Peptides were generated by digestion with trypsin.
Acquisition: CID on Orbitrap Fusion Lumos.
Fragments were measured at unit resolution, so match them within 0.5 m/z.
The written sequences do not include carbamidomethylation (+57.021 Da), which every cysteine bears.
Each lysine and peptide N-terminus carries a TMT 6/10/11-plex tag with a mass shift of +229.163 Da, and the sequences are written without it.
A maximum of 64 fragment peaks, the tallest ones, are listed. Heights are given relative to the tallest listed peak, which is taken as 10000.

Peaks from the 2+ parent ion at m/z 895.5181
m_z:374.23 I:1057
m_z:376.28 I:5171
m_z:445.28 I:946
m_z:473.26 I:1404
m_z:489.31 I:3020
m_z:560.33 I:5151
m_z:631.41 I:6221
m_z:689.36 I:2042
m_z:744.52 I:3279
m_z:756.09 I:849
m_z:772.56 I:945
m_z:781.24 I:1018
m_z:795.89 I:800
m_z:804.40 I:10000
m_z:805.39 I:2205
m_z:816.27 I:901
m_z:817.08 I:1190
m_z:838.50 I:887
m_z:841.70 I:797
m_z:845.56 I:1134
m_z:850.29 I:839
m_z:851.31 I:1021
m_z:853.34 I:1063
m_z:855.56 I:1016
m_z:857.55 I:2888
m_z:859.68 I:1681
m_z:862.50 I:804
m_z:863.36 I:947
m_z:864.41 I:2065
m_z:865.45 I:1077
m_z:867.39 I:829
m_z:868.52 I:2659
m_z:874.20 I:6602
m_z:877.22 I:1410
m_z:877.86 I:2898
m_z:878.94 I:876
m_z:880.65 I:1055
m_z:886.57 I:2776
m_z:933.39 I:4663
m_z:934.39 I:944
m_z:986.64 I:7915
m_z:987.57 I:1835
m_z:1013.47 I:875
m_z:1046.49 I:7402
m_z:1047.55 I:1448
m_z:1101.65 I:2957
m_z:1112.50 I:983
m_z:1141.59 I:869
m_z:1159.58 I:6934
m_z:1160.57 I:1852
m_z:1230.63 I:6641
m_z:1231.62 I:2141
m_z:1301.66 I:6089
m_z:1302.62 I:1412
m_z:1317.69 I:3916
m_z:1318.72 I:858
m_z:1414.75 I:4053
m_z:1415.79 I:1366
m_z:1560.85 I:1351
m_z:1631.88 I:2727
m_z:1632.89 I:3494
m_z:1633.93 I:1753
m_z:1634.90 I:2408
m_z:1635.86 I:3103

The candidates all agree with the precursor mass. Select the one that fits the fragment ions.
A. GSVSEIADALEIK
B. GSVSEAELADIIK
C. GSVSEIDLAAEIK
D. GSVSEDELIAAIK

Final answer: D, GSVSEDELIAAIK. Match counts for b and y ions: 11 for A, 11 for B, 11 for C and 19 for D.

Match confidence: 0.99
Explained peaks: 374.23 [b2] | 376.28 [y1] | 445.28 [a3] | 473.26 [b3] | 489.31 [y2] | 560.33 [y3 or b4] | 631.41 [y4] | 689.36 [b5] | 744.52 [y5] | 804.40 [b6] | 805.39 [b6 isotope] | 857.55 [y6] | 886.57 [p-18(2+)] | 933.39 [b7] | 934.39 [b7 isotope] | 986.64 [y7] | 987.57 [y7 isotope] | 1046.49 [b8] | 1047.55 [b8 isotope] | 1101.65 [y8] | 1141.59 [b9-18] | 1159.58 [b9] | 1160.57 [b9 isotope] | 1230.63 [y9 or b10] | 1301.66 [b11] | 1302.62 [b11 isotope] | 1317.69 [y10] | 1318.72 [y10 isotope] | 1414.75 [b12] | 1415.79 [b12 isotope]